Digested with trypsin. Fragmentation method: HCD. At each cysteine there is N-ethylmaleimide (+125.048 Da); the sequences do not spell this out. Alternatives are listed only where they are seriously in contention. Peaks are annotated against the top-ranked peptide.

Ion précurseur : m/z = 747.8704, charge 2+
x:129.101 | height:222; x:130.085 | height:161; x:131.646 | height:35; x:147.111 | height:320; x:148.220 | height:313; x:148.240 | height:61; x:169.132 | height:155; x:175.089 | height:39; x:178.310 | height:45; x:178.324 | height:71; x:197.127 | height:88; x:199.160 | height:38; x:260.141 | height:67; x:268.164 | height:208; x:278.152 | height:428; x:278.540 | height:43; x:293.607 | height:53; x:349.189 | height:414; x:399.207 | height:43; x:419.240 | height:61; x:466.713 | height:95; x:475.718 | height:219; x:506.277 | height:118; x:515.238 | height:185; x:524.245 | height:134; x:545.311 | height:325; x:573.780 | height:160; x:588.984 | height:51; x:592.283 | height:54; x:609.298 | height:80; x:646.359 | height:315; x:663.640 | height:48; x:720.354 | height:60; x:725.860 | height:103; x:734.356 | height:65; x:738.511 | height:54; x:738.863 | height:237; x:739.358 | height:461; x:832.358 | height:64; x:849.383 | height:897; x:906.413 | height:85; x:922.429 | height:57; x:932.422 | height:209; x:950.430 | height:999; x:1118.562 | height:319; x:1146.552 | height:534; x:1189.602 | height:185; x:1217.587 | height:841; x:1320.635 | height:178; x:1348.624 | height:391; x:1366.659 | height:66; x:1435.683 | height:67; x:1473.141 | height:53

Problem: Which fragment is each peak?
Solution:
147.111,y1 +K
278.152,y2 +M
349.189,y3 +A
545.311,y5 +PV
646.359,y6 +T
419.240,b3 +RVY
734.356,b6 +SNN
849.383,b7 +D
950.430,b8 +T
475.718,b8++
524.245,b9++ +P
1146.552,b10 +V
573.780,b10++
1217.587,b11 +A
609.298,b11++
1348.624,b12 +M
129.101,y1-H2O
130.085,y1-NH3
260.141,y2-H2O
1320.635,y12-H2O
832.358,b7-NH3
932.422,b8-H2O
466.713,b8-H2O++
515.238,b9-H2O++
1118.562,a10
738.863,prec-H2O++
739.358,prec-NH3++
169.132,int PV-CO
197.127,int PV
268.164,int PVA
399.207,int PVAM

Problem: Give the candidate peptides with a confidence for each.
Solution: RVYSNNDTPVAMK (confidence 99%)

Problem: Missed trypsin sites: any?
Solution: 1 (after R1).

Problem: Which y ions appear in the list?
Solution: y1, y2, y3, y5 and y6.